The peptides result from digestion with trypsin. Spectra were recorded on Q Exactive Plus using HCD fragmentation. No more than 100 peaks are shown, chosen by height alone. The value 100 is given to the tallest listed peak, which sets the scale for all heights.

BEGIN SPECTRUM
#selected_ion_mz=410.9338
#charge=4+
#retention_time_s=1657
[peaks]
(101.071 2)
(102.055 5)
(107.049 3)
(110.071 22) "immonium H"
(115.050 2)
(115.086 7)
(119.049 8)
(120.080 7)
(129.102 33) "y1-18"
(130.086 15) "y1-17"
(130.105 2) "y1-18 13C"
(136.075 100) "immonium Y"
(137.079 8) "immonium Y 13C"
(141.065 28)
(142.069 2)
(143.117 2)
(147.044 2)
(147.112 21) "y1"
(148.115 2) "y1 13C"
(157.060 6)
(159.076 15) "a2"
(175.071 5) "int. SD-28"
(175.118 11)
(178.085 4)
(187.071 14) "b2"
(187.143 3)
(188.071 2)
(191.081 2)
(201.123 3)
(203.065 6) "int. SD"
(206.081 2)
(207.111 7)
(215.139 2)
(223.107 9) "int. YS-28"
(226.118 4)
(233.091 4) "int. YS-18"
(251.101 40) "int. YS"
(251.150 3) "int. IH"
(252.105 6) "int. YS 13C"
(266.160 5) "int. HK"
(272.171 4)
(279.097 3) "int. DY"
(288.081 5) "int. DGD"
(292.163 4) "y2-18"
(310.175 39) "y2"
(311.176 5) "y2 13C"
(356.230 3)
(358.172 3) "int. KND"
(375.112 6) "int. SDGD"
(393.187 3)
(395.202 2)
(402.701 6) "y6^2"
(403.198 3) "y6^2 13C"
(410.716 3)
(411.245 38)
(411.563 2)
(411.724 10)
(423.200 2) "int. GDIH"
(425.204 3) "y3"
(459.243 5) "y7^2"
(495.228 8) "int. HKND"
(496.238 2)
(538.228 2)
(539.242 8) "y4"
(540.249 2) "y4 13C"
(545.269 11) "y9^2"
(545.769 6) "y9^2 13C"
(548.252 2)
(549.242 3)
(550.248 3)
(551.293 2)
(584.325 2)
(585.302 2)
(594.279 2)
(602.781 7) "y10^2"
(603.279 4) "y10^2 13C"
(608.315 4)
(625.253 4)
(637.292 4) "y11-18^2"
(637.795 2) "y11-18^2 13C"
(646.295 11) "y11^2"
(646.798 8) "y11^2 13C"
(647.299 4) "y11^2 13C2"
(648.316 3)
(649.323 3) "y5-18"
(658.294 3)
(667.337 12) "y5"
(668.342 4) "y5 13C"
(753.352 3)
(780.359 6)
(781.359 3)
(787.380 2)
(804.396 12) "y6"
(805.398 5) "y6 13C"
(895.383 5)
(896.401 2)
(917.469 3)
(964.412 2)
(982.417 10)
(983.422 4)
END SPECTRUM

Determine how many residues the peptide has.
Number of residues: 14.

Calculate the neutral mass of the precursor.
Neutral mass = 4 × (m/z − 1.00728) = 1639.706 Da.

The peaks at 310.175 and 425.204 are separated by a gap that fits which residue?
With a residue mass of 115.027, aspartate (D) matches the gap of 115.029.

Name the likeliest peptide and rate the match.
ADYSDGDIHKNDYK (high)

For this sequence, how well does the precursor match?
The calculated m/z comes out at 410.9351, for an error of -3.2 ppm.

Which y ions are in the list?
y1, y2, y3, y4, y5, y6, y7, y9, y10 and y11.

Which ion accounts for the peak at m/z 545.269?
m/z 545.269 is due to y9^2, that is, the last 9 residues (GDIHKNDYK), charge 2+.